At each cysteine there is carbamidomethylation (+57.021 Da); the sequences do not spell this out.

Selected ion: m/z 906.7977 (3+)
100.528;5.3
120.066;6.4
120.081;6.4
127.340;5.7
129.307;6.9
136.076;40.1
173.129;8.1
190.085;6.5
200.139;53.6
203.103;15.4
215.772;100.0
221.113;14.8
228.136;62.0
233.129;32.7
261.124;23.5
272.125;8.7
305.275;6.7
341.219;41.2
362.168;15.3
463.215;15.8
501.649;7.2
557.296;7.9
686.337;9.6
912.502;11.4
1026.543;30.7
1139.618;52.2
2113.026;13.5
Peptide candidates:
1. NIILEEGKEILVGDVGQTVDDPYTT [probable, 90%]
Molecular formula: C119H192N28O44 | Matched intensity: 68% | Backbone bonds with an ion: 6 of 24 | Protein: Cofilin-1 (Cfl1, P18760) | Protein positions: 46-70 | Protein's organism: Mus musculus | Specificity: one end was not made by the enzyme
Fragment matches: 120.066 -> y_1 +T, 221.113 -> y_2 +T, 228.136 -> b_2 +NI, 341.219 -> b_3 +I, 1026.543 -> b_9, 1139.618 -> b_10 +I, 203.103 -> y_2-H2O, 463.215 -> y_4-H2O, 200.139 -> a_2, 233.129 -> int. PY-CO, 261.124 -> int. PY, 272.125 -> int. VGD, 362.168 -> int. PYT, 136.076 -> Y immonium

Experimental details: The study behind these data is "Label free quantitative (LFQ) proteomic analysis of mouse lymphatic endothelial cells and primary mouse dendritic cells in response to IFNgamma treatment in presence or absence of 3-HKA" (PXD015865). The sample material stems from Mus musculus. Enzyme: trypsin. Acquired on Q Exactive.